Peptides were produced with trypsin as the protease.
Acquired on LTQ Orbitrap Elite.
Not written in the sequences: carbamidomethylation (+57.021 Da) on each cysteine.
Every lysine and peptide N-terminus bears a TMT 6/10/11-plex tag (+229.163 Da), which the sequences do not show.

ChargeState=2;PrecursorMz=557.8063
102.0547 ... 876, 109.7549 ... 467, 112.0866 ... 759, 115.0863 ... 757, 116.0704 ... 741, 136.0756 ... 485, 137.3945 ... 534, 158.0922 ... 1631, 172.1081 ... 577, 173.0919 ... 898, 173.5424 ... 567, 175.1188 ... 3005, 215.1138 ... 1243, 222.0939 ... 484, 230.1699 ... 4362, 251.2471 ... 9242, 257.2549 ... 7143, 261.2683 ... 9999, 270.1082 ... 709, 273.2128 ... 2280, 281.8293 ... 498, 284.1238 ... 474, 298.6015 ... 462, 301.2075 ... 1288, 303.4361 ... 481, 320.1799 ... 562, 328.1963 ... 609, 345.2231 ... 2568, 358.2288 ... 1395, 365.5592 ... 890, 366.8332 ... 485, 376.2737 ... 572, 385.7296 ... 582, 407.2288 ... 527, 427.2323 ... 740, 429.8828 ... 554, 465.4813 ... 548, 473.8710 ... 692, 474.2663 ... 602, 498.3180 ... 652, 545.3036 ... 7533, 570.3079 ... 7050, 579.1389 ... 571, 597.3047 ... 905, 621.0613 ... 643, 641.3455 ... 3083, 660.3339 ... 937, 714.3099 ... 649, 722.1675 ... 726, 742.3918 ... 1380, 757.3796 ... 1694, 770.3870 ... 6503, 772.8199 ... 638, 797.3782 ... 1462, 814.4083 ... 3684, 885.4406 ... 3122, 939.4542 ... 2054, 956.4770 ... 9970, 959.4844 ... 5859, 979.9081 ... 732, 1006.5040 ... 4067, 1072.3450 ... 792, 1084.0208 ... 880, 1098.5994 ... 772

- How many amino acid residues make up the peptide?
  It contains 9 residues.

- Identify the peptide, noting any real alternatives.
  AGPDAELGR
Estimated probability: 0.99

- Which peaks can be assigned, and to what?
  - 102.0547: Imm-E
- 112.0866: Imm-R-17
- 158.0922: y_1-17
- 175.1188: y_1
- 215.1138: y_2-17
- 230.1699: whole tag
- 270.1082: internal GPD
- 273.2128: a_1
- 284.1238: internal PDA
- 301.2075: b_1
- 328.1963: y_3-17
- 345.2231: y_3
- 358.2288: b_2
- 474.2663: y_4
- 545.3036: y_5
- 570.3079: b_4
- 641.3455: b_5
- 660.3339: y_6
- 742.3918: a_6
- 757.3796: y_7
- 770.3870: b_6
- 797.3782: y_8-17
- 814.4083: y_8

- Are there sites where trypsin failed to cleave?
  None present.

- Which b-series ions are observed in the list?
  b1, b2, b4, b5 and b6.

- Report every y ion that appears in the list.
  y1, y3, y4, y5, y6, y7 and y8.